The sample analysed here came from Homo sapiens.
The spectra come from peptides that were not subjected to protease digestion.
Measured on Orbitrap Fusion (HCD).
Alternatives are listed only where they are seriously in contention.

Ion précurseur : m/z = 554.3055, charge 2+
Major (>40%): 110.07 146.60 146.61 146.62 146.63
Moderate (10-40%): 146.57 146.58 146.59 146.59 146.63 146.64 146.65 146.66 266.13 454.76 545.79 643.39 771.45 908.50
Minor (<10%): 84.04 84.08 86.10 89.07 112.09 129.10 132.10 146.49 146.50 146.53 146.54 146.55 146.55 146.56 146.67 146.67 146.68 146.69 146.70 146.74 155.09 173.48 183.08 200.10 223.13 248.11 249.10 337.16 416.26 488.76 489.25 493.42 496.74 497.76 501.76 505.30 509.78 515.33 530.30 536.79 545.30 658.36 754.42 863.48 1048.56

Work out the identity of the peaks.
84.04 is imm. Q-NH3 | 86.10 is imm. L/I | 110.07 is imm. H | 112.09 is imm. R-NH3 | 132.10 is y1 | 183.08 is b2-NH3 | 200.10 is b2 | 337.16 is b3 | 416.26 is y3 | 454.76 is y7 2+ | 488.76 is b8 2+ | 515.33 is y4 | 545.30 is prec-H2O 2+ | 545.79 is prec-NH3 2+ | 643.39 is y5 | 754.42 is y6-NH3 | 771.45 is y6 | 908.50 is y7

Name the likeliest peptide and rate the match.
AQHQQVRQI (0.99)

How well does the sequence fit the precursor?
Taking 554.3045 as the calculated m/z, the error equals +1.8 ppm.

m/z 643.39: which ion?
At m/z 643.39 the ion is y5, which denotes the last 5 residues (QVRQI), charge 1+.